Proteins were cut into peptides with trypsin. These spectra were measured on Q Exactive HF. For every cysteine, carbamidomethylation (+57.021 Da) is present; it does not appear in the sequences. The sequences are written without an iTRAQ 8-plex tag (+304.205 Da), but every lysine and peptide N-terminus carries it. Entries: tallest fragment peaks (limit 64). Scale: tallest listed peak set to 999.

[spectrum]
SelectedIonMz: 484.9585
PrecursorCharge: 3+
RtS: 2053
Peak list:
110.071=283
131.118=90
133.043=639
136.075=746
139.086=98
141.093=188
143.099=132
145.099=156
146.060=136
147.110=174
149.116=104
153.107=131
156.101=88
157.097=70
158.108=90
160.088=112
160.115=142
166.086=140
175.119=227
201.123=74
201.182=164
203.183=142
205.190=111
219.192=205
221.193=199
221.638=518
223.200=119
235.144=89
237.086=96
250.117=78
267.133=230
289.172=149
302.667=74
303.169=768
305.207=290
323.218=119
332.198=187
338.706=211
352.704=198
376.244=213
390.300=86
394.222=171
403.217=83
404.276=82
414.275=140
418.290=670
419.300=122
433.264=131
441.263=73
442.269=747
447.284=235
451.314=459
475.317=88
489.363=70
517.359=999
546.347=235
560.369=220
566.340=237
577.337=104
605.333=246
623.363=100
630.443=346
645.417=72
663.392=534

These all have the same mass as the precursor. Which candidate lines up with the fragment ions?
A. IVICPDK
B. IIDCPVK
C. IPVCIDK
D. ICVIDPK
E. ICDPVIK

IVICPDK, labeled A.

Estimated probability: 99%
Marked peaks:
b(2): 517.359
b(1): 418.290
Imm-C(cam): 133.043
y(3): 663.392
y(1): 451.314
b(3): 630.443
tag ion: 305.207
y(2): 566.340
y(3)^2: 332.198
a(1): 390.300
a(2): 489.363